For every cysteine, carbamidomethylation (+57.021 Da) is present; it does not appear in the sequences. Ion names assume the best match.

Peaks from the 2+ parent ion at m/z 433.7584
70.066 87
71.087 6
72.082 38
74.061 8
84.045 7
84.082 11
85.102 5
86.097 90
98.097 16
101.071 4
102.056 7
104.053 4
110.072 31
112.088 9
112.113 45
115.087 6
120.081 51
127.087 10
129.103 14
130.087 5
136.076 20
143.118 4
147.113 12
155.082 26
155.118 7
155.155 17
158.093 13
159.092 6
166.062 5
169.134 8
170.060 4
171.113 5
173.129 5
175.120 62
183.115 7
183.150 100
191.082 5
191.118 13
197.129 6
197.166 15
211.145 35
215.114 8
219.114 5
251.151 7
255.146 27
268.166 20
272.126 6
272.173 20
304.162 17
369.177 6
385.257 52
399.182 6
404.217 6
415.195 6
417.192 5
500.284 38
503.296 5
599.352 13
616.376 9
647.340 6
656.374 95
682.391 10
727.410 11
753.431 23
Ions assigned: 183.150 = a2; 656.374 = y6; 86.097 = Imm-L/I; 70.066 = Imm-P; 175.120 = y1; 385.257 = y3; 112.113 = a1; 72.082 = Imm-V; 500.284 = y4; 211.145 = b2; 255.146 = y2-NH3; 268.166 = b3; 272.173 = y2; 158.093 = y1-NH3; 599.352 = y5; 727.410 = y7; 112.088 = Imm-R-NH3; 272.126 = int GVD
Sequence: (+26)-LAGVDLPR (fairly high, 85%); or something unlisted (very low, 15%)
Mass error: +0.1 ppm
Backbone bonds with an ion: 7 of 7
Residues the ladder does not order: none

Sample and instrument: Sample: Streptomyces rimosus subsp. rimosus. Recorded for this sample: material: cells. The proteins underwent trypsin digestion. Instrument of acquisition: Q Exactive HF. Fragment peaks have been charge-reduced to 1+ wherever their charge could be determined.